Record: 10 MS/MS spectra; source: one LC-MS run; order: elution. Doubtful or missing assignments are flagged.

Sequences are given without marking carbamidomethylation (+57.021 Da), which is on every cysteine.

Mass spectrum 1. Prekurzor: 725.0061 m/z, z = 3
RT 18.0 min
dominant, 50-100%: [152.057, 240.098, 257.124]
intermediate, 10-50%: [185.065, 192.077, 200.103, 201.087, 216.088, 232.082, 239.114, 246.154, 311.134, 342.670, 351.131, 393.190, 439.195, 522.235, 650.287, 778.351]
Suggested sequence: QQAEVQAQQQQQQQEM[Oxidation]AR 90%
Calculated mass: 2171.9978 Da
Bond coverage: 6 of 17
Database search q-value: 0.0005
Taxon: Phaeocystis antarctica
Peak labels: 240.098 = b2-NH3 | 257.124 = b2 | 311.134 = b3-NH3 | 522.235 = y4 | 439.195 = b4-H2O | 778.351 = y6 | 650.287 = y5 | 201.087 = internal-AE | 393.190 = y3 | 246.154 = y2 | 200.103 = internal-QA | 239.114 = b2-H2O

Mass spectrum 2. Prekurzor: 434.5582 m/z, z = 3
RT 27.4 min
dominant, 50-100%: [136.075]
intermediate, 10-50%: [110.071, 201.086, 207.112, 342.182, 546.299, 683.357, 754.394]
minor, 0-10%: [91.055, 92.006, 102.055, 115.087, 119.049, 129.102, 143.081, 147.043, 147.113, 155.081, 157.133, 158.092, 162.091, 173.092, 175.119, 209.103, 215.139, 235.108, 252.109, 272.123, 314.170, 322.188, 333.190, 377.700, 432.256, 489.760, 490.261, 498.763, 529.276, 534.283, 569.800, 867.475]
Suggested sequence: YAAEIAHNVSAR 99%
Calculated mass: 1300.6524 Da
Bond coverage: 10 of 11
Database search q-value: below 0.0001
Taxon: Phaeocystis antarctica
Peak labels: 136.075 = immonium Y | 207.112 = a2 | 754.394 = y7 | 546.299 = y5 | 110.071 = immonium H | 683.357 = y6 | 342.182 = y6^2 | 201.086 = internal-AE | 377.700 = y7^2 | 143.081 = internal-AA | 272.123 = internal-AAE | 175.119 = y1 | 235.108 = b2 | 173.092 = internal-AE-CO | 102.055 = immonium E | 115.087 = internal-AA-CO | 534.283 = y10^2 | 432.256 = y4 | 209.103 = internal-AH | 867.475 = y8 | 333.190 = y3 | 314.170 = internal-AEI | 252.109 = internal-HN | 498.763 = y9^2 | 158.092 = y1-NH3 | 569.800 = y11^2 | 529.276 = y5-NH3 | 490.261 = y9-H2O^2 isotope | 322.188 = internal-IAH | 489.760 = y9-H2O^2

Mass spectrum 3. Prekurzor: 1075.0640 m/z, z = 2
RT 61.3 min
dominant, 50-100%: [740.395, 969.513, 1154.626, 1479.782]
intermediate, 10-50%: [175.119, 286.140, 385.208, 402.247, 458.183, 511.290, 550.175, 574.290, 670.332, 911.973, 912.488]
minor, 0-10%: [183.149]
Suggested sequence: VIDGLGDPIDGKGPIQGDVQR 90%
Calculated mass: 2148.1175 Da
Bond coverage: 8 of 20
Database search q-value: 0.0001
Taxon: Phaeocystis antarctica
Peak labels: 969.513 = y9 | 1479.782 = y14 | 740.395 = y14^2 | 1154.626 = y11 | 385.208 = b4 | 912.488 = y8 | 670.332 = b7 | 175.119 = y1 | 402.247 = y3 | 286.140 = internal-IDG | 574.290 = y5 | 511.290 = internal-PIDGK

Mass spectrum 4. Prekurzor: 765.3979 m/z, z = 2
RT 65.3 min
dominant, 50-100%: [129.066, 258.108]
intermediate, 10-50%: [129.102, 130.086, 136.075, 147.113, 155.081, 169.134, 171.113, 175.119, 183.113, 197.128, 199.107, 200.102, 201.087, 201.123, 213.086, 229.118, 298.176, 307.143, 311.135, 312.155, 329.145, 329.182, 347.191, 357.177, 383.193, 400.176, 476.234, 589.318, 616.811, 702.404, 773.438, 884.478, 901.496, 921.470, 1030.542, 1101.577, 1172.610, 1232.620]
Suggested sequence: VPTPDVSVVDLTCK 90%
Calculated mass: 1528.7807 Da
Bond coverage: 5 of 13
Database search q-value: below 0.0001
Peak labels: 197.128 = b2 | 1232.620 = y11 | 129.102 = y1-H2O | 147.113 = y1 | 169.134 = a2 | 921.470 = y8 | 307.143 = y2 | 616.811 = y11^2 | 298.176 = b3 | 130.086 = y1-NH3

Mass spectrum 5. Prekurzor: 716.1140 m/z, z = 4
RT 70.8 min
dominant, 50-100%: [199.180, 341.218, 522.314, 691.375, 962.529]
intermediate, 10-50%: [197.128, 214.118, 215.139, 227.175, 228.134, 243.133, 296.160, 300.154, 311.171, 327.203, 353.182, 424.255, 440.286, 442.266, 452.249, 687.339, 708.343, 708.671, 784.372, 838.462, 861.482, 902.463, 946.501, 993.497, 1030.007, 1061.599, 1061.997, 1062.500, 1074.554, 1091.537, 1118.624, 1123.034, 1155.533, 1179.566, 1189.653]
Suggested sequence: IINVIGEPIDERGPIDM[Oxidation]AQM[Oxidation]DPIHR 90%
Calculated mass: 2860.4211 Da
Bond coverage: 6 of 24
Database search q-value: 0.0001
Taxon: Phaeocystis antarctica
Peak labels: 522.314 = y4 | 341.218 = b3 | 199.180 = a2 | 1062.500 = y18^2 isotope | 227.175 = b2 | 1030.007 = y18-CH4SO^2 | 1061.997 = y18^2 | 440.286 = b4 | 327.203 = internal-INV | 708.343 = y18^3 | 784.372 = y6 | 300.154 = internal-IGE

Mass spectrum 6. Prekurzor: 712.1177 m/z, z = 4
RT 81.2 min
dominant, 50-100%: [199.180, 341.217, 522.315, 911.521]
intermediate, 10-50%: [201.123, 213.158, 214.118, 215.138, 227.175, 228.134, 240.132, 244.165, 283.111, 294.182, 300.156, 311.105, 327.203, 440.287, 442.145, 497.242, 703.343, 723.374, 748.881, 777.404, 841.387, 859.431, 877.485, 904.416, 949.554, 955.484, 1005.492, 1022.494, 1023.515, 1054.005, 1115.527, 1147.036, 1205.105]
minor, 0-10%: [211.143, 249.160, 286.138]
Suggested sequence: IINVIGEPIDERGPIDM[Oxidation]AQMDPIHR 50% / IINVIGEPIDERGPIDMAQM[Oxidation]DPIHR 35%
The fragments leave the site open.
Taxon: Phaeocystis antarctica
Peak labels, taking the likeliest candidate: 522.315 = y4 | 341.217 = b3 | 199.180 = a2 | 1054.005 = y18^2 | 1147.036 = y20^2 | 227.175 = b2 | 327.203 = internal-INV | 440.287 = b4 | 300.156 = internal-IGE

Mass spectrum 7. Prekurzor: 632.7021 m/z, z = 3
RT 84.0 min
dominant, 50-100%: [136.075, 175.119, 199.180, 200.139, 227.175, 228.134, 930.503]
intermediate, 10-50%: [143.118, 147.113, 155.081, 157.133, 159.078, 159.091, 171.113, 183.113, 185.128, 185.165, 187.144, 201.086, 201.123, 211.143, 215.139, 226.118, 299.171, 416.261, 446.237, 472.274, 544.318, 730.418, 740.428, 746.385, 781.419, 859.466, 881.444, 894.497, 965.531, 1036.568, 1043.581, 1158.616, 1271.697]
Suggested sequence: LLVGNKLDLAEVSQQLR 99%
Calculated mass: 1895.0840 Da
Bond coverage: 10 of 16
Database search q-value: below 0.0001
Taxon: Phaeocystis antarctica
Peak labels: 199.180 = a2 | 175.119 = y1 | 930.503 = y8 | 227.175 = b2 | 859.466 = y7 | 1158.616 = y10 | 730.418 = y6 | 1271.697 = y11 | 416.261 = y3 | 1043.581 = y9 | 544.318 = y4

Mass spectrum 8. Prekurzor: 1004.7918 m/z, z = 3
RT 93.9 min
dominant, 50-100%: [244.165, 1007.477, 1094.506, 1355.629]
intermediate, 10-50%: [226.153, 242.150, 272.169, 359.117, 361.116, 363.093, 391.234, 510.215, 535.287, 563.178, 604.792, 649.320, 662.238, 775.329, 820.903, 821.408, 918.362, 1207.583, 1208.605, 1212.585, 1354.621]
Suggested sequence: AECSDVANAVLDGADAVM[Oxidation]LSGETANGSFPK 90%
Calculated mass: 3011.3488 Da
Bond coverage: 13 of 29
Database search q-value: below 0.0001
Peak labels: 1094.506 = y11 | 244.165 = y2 | 1007.477 = y10 | 1355.629 = y13 isotope | 1354.621 = y13 | 918.362 = b9 | 1207.583 = y12 | 821.408 = y8 | 391.234 = y3 | 563.178 = b5 | 649.320 = y6 | 662.238 = b6 | 363.093 = internal-CSD | 226.153 = y2-H2O | 535.287 = y5 | 359.117 = internal-DGAD | 361.116 = b3

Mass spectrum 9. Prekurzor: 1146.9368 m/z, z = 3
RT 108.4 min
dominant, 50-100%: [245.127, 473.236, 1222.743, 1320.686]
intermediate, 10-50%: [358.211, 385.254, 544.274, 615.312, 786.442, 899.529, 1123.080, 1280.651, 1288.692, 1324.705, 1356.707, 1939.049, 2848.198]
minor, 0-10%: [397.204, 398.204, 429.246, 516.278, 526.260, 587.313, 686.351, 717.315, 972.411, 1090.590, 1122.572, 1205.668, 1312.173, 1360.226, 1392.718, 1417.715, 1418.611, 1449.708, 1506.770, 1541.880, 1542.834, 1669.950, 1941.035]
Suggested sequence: AIPFLDAAPALDGTM[Oxidation]PGDKGFDPLLLSNTVPLR 85%
Calculated mass: 3437.7905 Da
Bond coverage: 9 of 32
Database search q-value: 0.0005
Taxon: Phaeocystis antarctica
Peak labels: 1222.743 = y11 | 473.236 = internal-PFLD | 1320.686 = y25^2 | 615.312 = internal-PFLDAA | 544.274 = internal-PFLDA | 358.211 = internal-IPF | 385.254 = y3 | 899.529 = y8 | 1939.049 = y18 | 786.442 = y7 | 1123.080 = y21^2 isotope | 1122.572 = y21^2 | 1669.950 = y15 | 1312.173 = y25-NH3^2 | 397.204 = internal-PALD | 429.246 = b4

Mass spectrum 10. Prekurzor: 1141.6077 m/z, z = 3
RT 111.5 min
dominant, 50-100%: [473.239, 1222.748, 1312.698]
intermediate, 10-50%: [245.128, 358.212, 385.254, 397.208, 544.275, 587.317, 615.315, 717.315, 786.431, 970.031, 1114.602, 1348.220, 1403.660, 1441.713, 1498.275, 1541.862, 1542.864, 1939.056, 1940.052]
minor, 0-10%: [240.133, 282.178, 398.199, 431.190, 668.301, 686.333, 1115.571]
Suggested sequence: AIPFLDAAPALDGTMPGDKGFDPLLLSNTVPLR 90%
Calculated mass: 3421.7956 Da
Bond coverage: 9 of 32
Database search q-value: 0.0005
Taxon: Phaeocystis antarctica
Peak labels: 1222.748 = y11 | 473.239 = internal-PFLD | 1312.698 = y25^2 | 245.128 = internal-PF | 544.275 = internal-PFLDA | 615.315 = internal-PFLDAA | 970.031 = y18^2 | 385.254 = y3 | 1114.602 = y21^2 | 358.212 = internal-IPF | 1939.056 = y18 | 786.431 = y7 | 1542.864 = y14 isotope | 1348.220 = y26^2 | 1541.862 = y14 | 397.208 = internal-PALD | 398.199 = internal-PGDK | 282.178 = b3 | 240.133 = internal-AAP

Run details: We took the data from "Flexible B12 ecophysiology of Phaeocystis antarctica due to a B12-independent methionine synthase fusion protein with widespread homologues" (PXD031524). The biological source of the sample is Phaeocystis antarctica. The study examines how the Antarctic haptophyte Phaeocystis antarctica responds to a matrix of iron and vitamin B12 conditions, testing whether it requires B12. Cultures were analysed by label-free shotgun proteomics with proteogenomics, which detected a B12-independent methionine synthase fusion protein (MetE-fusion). Protease used: trypsin. The instrument used was Q Exactive.